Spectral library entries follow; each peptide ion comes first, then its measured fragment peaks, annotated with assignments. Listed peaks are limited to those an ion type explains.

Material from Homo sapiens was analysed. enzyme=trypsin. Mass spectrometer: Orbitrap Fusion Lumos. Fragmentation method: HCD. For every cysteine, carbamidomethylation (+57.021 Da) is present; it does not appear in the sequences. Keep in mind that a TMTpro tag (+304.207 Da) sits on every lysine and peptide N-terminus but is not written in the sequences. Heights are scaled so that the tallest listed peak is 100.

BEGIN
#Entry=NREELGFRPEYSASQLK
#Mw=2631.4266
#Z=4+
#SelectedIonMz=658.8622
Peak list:
(136.075 : 17) [Y immonium]
(227.102 : 10) [int. PE]
(305.213 : 12) [cleaved tag]
(417.224 : 11) [b4++]
(451.319 : 100) [y1]
(502.277 : 13) [b6++]
(511.609 : 11) [b10+++]
(564.403 : 61) [y2]
(618.652 : 12) [b13+++]
(645.348 : 32) [b8-NH3++]
(647.663 : 21) [b14+++]
(653.861 : 17) [b8++]
(654.607 : 18) [p-NH3++++]
(675.435 : 15) [y3-NH3]
(690.349 : 30) [b15+++]
(758.395 : 44) [b10-NH3++]
(766.910 : 14) [b10++]
(779.493 : 17) [y4]
(816.417 : 12) [b4-NH3]
(839.927 : 16) [b11-NH3++]
(883.445 : 20) [b12-NH3++]
(891.956 : 11) [b12++]
(918.962 : 17) [b13-NH3++]
(927.474 : 18) [b13++]
(961.985 : 30) [b14-H2O++]
(970.991 : 44) [b14++]
(1021.022 : 79) [y15-NH3++]
(1026.508 : 26) [b15-NH3++]
(1035.020 : 75) [b15++]
(1091.562 : 24) [b16++]
END
Chance of being right: 0.99

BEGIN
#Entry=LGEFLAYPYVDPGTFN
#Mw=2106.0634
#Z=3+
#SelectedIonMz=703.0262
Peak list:
(120.080 : 66) [F immonium]
(136.075 : 58) [Y immonium]
(155.081 : 10) [int. PG]
(213.086 : 4) [int. DP]
(221.128 : 7) [int. TF-CO]
(233.128 : 20) [int. YP-CO]
(238.118 : 13) [int. PGT-H2O]
(249.122 : 5) [int. TF]
(256.128 : 14) [int. PGT]
(261.123 : 24) [int. YP]
(263.102 : 11) [y2-NH3]
(280.129 : 21) [y2]
(305.214 : 9) [cleaved tag]
(360.191 : 7) [int. PYV]
(371.156 : 5) [int. DPGT]
(378.165 : 4) [int. YVD]
(403.196 : 6) [int. PGTF]
(418.298 : 13) [b1]
(475.218 : 29) [int. PYVD]
(475.319 : 5) [b2]
(517.238 : 5) [y5-H2O]
(518.223 : 9) [y5-NH3]
(535.250 : 22) [y5]
(576.366 : 5) [a3]
(604.362 : 52) [b3]
(629.291 : 4) [int. PYVDPG]
(723.436 : 9) [a4]
(751.429 : 100) [b4]
(836.519 : 10) [a5]
(864.514 : 52) [b5]
(935.550 : 82) [b6]
(1070.620 : 7) [a7]
(1098.613 : 26) [b7]
END
Chance of being right: 0.99

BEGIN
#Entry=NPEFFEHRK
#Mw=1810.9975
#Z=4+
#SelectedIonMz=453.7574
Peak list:
(120.080 : 16) [F immonium]
(199.107 : 8) [int. PE-CO]
(227.102 : 6) [int. PE]
(305.214 : 12) [cleaved tag]
(364.230 : 3) [y3-NH3++]
(372.743 : 15) [y3++]
(391.262 : 9) [a1]
(419.257 : 100) [b1]
(437.264 : 7) [y4++]
(451.320 : 6) [y1]
(502.285 : 2) [y5-NH3++]
(510.798 : 21) [y5++]
(575.819 : 3) [y6-NH3++]
(584.333 : 47) [y6++]
(590.394 : 2) [y2-NH3]
(617.357 : 3) [a3]
(628.326 : 2) [b3-NH3]
(639.848 : 11) [y7-H2O++]
(645.352 : 10) [b3]
(648.853 : 12) [y7++]
(697.379 : 1) [y8++]
END
Chance of being right: 0.99

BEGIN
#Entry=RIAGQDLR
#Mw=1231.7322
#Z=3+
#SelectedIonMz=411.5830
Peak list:
(158.092 : 7) [y1-NH3]
(175.118 : 27) [y1]
(231.161 : 4) [b1++]
(271.176 : 8) [y2-NH3]
(288.202 : 100) [y2]
(301.114 : 2) [int. GQD]
(305.214 : 9) [cleaved tag]
(323.224 : 3) [b3++]
(351.732 : 2) [b4++]
(372.151 : 2) [int. AGQD]
(386.203 : 2) [y3-NH3]
(403.229 : 2) [y3]
(415.761 : 5) [b5++]
(473.275 : 33) [b6++]
(557.372 : 8) [b2-NH3]
(571.282 : 2) [y5-NH3]
(588.309 : 10) [y5]
(628.409 : 3) [b3-NH3]
(659.346 : 12) [y6]
(685.429 : 2) [b4-NH3]
(772.429 : 10) [y7]
END
Chance of being right: 0.99

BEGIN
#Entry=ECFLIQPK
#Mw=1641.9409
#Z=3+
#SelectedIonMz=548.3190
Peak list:
(120.080 : 46) [F immonium]
(242.149 : 6) [int. IQ]
(274.690 : 20) [y2++]
(305.214 : 17) [cleaved tag]
(406.261 : 5) [a1]
(434.256 : 15) [b1]
(451.319 : 59) [y1]
(530.362 : 4) [y2-H2O]
(566.292 : 4) [a2]
(594.287 : 52) [b2]
(658.420 : 8) [y3-H2O]
(659.404 : 17) [y3-NH3]
(676.431 : 4) [y3]
(713.360 : 25) [a3]
(741.355 : 100) [b3]
(789.515 : 3) [y4]
(826.444 : 16) [a4]
(854.439 : 77) [b4]
(939.526 : 3) [a5]
(967.522 : 13) [b5]
END
Chance of being right: 0.99

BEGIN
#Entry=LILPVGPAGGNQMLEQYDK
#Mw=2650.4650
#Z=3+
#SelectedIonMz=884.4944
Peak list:
(136.075 : 6) [Y immonium]
(155.081 : 5) [int. GP]
(226.118 : 6) [int. GPA]
(243.108 : 5) [int. NQ]
(283.139 : 7) [int. GPAG]
(305.214 : 21) [cleaved tag]
(390.303 : 16) [a1]
(418.298 : 53) [b1]
(451.319 : 46) [y1]
(503.386 : 5) [a2]
(525.240 : 5) [int. PAGGNQ]
(531.382 : 57) [b2]
(566.346 : 31) [y2]
(616.470 : 6) [a3]
(644.465 : 100) [b3]
(729.409 : 32) [y3]
(741.518 : 9) [b4]
(812.591 : 7) [a5]
(840.443 : 8) [y4-NH3]
(840.586 : 38) [b5]
(857.468 : 13) [y4]
(897.607 : 31) [b6]
(968.501 : 7) [y5-H2O]
(986.508 : 18) [y5]
(1065.696 : 7) [b8]
(1099.592 : 15) [y6]
END
Chance of being right: 0.99